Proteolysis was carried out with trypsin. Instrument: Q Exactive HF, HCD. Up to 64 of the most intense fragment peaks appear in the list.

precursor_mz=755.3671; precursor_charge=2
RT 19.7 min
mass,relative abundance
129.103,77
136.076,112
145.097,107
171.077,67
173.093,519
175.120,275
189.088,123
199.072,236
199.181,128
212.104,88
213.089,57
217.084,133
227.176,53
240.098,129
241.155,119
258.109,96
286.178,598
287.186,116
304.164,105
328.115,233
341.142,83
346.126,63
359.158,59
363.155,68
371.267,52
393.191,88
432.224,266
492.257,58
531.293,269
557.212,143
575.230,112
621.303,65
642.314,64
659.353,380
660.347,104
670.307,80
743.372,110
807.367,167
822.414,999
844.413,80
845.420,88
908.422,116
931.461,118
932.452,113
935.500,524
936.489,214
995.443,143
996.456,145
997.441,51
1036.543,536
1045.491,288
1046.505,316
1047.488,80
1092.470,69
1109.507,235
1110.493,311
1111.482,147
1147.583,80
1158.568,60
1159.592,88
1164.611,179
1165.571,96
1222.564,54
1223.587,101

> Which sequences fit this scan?
* DTEQTLYQVQER, firm

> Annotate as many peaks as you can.
Y immonium 136.08
y1 175.12
a2 189.09
b2-H2O 199.07
b2 217.08
int. EQ-H2O 240.10
int. EQ 258.11
y2 304.16
b3-H2O 328.12
b3 346.13
int. TEQ 359.16
y3 432.22
y4 531.29
b5 575.23
y5 659.35
b6-H2O 670.31
y6 822.41
y7 935.50
y8 1036.54
y9-NH3 1147.58
y9 1164.61

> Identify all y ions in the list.
y1, y2, y3, y4, y5, y6, y7, y8 and y9.

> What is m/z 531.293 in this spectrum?
Peak m/z 531.293 -> y4: the last 4 residues (VQER), charge 1+.

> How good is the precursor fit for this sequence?
Against the calculated m/z of 755.3626, the error is +5.9 ppm.

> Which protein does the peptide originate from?
Laminin subunit beta-2 (LAMB2, P55268), residues 1634 to 1645.